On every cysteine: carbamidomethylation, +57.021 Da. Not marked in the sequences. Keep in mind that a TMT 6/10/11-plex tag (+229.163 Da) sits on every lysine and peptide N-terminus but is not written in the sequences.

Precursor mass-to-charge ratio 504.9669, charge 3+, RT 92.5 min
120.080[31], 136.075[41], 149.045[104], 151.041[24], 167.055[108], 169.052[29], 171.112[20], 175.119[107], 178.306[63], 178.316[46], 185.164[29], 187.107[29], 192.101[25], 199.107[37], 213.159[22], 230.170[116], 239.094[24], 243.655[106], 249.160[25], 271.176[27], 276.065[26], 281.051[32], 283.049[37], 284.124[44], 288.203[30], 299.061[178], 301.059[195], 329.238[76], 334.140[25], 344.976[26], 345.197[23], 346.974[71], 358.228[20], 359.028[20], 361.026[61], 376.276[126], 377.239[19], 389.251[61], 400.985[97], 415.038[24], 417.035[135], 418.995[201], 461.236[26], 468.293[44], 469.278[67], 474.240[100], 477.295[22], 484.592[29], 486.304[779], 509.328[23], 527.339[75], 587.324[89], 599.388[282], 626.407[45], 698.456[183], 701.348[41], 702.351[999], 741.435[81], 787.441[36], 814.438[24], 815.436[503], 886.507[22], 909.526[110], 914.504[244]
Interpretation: DELDIVIPTIR
How sure: 99%
PTMs: only the fixed ones
Molecular formula: C65[13C]4H118N15[15N]O21
Theoretical neutral mass: 1511.8762 Da
Mass error: +1.8 ppm
Explained intensity: 62%
Cleavages seen: 10 of 10
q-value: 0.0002
Precursor neutral mass: 1511.879 Da
Order not shown by the fragments: none
Assigned peaks: internal-PT-CO at 171.112, y1 at 175.119, internal-IV-CO at 185.164, internal-PT at 199.107, internal-IV at 213.159, cleaved tag at 230.170, y4²⁺ at 243.655, y2-NH3 at 271.176, y2 at 288.203, b1 at 345.197, y3 at 389.251, y4-H2O at 468.293, y4-NH3 at 469.278, b2 at 474.240, y4 at 486.304, b3 at 587.324, y5 at 599.388, y6 at 698.456, b4 at 702.351, a5 at 787.441, b5 at 815.436, a6 at 886.507, b6 at 914.504

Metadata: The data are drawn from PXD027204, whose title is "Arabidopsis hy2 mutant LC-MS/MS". This one is from Arabidopsis thaliana. Sample conditions: strain: Col-4; material: seedlings; genotype: wild type; medium: half-strength Murashige and Skoog, 1% sucrose, agar; fraction: 5. Enzyme: trypsin. Acquisition details: instrument Orbitrap Fusion Lumos, fragmentation HCD.